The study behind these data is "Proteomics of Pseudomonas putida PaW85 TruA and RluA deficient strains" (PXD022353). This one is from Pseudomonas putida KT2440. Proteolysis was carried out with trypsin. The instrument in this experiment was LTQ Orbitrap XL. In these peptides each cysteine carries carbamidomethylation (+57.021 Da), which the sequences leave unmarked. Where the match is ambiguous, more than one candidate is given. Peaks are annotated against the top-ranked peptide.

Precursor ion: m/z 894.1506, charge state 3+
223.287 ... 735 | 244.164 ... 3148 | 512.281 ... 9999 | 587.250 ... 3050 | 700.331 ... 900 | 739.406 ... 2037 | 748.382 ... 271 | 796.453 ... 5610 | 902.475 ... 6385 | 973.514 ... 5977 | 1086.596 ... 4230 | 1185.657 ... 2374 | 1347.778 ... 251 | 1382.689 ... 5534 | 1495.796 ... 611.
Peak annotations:
y2 +PK: 244.164
y5 +PGN: 512.281
y7 +NL: 739.406
y8 +Y: 902.475
y9 +A: 973.514
y10 +L: 1086.596
y11 +V: 1185.657
b8: 796.453
b14: 1382.689
b15 +I: 1495.796
internal-PMTAGE: 587.250
Candidate peptides: {"VGEGVQLLPMTAGEIVLAYNLPGNPK": "90%"}
Formula: C121H198N30O36S; Monoisotopic mass: 2679.4306 Da; Precursor error: -0.2 ppm; Intensity explained: 96%; Cleavages seen: 9 of 25; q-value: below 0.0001; Organism: Pseudomonas putida; Stretches of unproven order: V1-L8, P9-E14, N20-L21, P22-N24, P25-K26